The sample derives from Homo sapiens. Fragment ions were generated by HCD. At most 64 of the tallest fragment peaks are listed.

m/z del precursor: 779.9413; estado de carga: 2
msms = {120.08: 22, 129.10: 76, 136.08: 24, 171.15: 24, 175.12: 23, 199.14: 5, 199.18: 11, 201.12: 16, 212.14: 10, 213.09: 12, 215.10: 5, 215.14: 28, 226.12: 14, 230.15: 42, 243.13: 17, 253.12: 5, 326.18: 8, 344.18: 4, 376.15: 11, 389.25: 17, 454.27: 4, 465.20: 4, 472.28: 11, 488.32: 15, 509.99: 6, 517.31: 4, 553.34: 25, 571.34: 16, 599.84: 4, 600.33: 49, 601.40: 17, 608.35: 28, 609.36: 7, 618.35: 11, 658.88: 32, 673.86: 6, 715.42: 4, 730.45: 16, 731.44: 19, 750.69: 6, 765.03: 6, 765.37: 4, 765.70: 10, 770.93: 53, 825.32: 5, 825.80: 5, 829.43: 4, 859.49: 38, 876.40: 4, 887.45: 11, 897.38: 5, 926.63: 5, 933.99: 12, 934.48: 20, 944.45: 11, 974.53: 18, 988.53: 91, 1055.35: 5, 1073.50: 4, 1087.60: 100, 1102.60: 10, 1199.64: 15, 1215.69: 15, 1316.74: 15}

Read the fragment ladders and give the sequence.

The precursor's neutral mass is 1557.868 Da, given m/z 779.9413 and charge 2+.

y series, read from the C-terminus, starting from water plus a proton (19.018):
y1 175.12: +156.10 = R
y3 389.25: +214.13 = tentatively L/I + T, order unknown
y4 488.32: +99.07 = V
y5 601.40: +113.08 = L/I
y6 730.45: +129.05 = E
y7 859.49: +129.04 = E
y8 988.53: +129.04 = E
y9 1087.60: +99.07 = V
y10 1215.69: +128.09 = K
y11 1316.74: +101.05 = T
Spacing between the final y ion and MH+: 242.14 = tentatively E + L/I, or K + N, order unknown

b ions: N-terminus first, starting mass one proton (1.007):
b2 243.13: +242.12 = tentatively E + L/I, or K + N, order unknown
b3 344.18: +101.05 = T
b4 472.28: +128.10 = K
b5 571.34: +99.06 = V
b7 829.43: +258.09 = possibly E + E

From these steps alone: [242.12 Da]TKVEEELV[214.13 Da]R. Any L could be I.

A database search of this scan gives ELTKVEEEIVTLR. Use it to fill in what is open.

The gap of 242.12 is EL, calculated 242.127.
The gap of 214.13 is TL, calculated 214.132.
Calculated mass 1557.861 Da; observed 1557.868 Da.

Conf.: almost certain, 99%
Marked peaks: 175.12 is y(1); 389.25 is y(3); 488.32 is y(4); 601.40 is y(5); 730.45 is y(6); 859.49 is y(7); 988.53 is y(8); 1087.60 is y(9); 1215.69 is y(10); 608.35 is y(10)^2; 1316.74 is y(11); 658.88 is y(11)^2; 715.42 is y(12)^2; 243.13 is b(2); 344.18 is b(3); 472.28 is b(4); 571.34 is b(5); 829.43 is b(7); 599.84 is y(10)-NH3^2; 326.18 is b(3)-H2O; 454.27 is b(4)-H2O; 553.34 is b(5)-H2O; 215.14 is a(2); 770.93 is p-H2O^2; 201.12 is VT internal; 212.14 is TK-H2O internal; 230.15 is TK internal